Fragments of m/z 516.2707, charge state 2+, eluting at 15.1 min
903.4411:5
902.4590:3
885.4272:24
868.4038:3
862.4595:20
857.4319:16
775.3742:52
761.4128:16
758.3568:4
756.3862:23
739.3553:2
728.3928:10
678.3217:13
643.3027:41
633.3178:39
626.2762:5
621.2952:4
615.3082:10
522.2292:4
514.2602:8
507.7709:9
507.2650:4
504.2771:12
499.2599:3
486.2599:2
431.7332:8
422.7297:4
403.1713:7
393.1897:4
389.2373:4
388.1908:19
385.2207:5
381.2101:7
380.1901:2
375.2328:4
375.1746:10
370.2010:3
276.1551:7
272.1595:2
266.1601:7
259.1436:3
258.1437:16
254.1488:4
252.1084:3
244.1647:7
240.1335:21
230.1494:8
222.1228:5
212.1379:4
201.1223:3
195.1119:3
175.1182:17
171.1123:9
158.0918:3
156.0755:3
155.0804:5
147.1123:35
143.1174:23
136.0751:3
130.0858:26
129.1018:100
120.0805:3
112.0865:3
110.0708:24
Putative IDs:
#1 RVEEELEK (prob. 80%)
Neutral mass: 1030.527 Da
Interpreted peaks:
903.4411:5 <n/a>
902.4590:3 <n/a>
885.4272:24 <b7>
868.4038:3 <b7-NH3>
862.4595:20 <n/a>
857.4319:16 <a7>
775.3742:52 <n/a>
761.4128:16 <n/a>
758.3568:4 <y6-H2O>
756.3862:23 <b6>
739.3553:2 <b6-NH3>
728.3928:10 <a6>
678.3217:13 <n/a>
643.3027:41 <b5>
633.3178:39 <n/a>
626.2762:5 <b5-NH3>
621.2952:4 <n/a>
615.3082:10 <a5>
522.2292:4 <n/a>
514.2602:8 <b4>
507.7709:9 <n/a>
507.2650:4 <precursor-H2O(2+)>
504.2771:12 <n/a>
499.2599:3 <n/a>
486.2599:2 <n/a>
431.7332:8 <n/a>
422.7297:4 <n/a>
403.1713:7 <n/a>
393.1897:4 <n/a>
389.2373:4 <y3>
388.1908:19 <n/a>
385.2207:5 <b3>
381.2101:7 <n/a>
380.1901:2 <n/a>
375.2328:4 <n/a>
375.1746:10 <n/a>
370.2010:3 <n/a>
276.1551:7 <y2>
272.1595:2 <n/a>
266.1601:7 <n/a>
259.1436:3 <n/a>
258.1437:16 <y2-H2O>
254.1488:4 <n/a>
252.1084:3 <n/a>
244.1647:7 <n/a>
240.1335:21 <n/a>
230.1494:8 <n/a>
222.1228:5 <n/a>
212.1379:4 <n/a>
201.1223:3 <n/a>
195.1119:3 <n/a>
175.1182:17 <n/a>
171.1123:9 <n/a>
158.0918:3 <n/a>
156.0755:3 <n/a>
155.0804:5 <n/a>
147.1123:35 <y1>
143.1174:23 <n/a>
136.0751:3 <n/a>
130.0858:26 <y1-NH3>
129.1018:100 <y1-H2O>
120.0805:3 <n/a>
112.0865:3 <Imm-R-NH3>
110.0708:24 <n/a>

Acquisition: The sample was taken from Homo sapiens. The protease used was trypsin. The spectra come from Orbitrap Exploris 480, and fragmentation was by HCD.